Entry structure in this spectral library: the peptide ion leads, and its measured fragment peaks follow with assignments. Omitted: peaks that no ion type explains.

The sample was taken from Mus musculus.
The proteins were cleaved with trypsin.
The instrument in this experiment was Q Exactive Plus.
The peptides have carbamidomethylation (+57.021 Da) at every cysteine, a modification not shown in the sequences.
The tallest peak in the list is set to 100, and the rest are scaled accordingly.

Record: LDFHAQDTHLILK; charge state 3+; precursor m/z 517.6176
110.072 , 100 = H immonium
129.102 , 89 = y1-H2O
120.081 , 74 = F immonium
147.113 , 60 = y1
130.086 , 60 = y1-NH3
260.197 , 33 = y2
201.123 , 28 = a2
285.135 , 26 = FH internal
229.118 , 26 = b2
533.240 , 23 = b9(2+)
486.363 , 20 = y4
373.282 , 16 = y3
827.369 , 14 = b7
400.160 , 14 = DFH internal
1038.595 , 14 = y9
227.175 , 13 = LI internal
589.784 , 12 = b10(2+)
257.139 , 12 = FH-CO internal
239.114 , 11 = TH internal
209.103 , 11 = HA internal
199.181 , 10 = LI-CO internal
352.198 , 10 = THL internal
Match confidence: confident, 99%

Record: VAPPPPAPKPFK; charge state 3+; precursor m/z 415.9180
143.118 , 100 = a2
120.081 , 87 = F immonium
129.102 , 79 = y1-H2O
441.265 , 60 = y8(2+)
171.113 , 53 = b2
881.523 , 51 = y8
784.468 , 45 = y7
147.113 , 42 = y1
489.792 , 42 = y9(2+)
391.236 , 37 = y3
130.086 , 33 = y1-NH3
616.383 , 32 = y5
460.253 , 24 = PPPPA internal
Match confidence: confident, 99%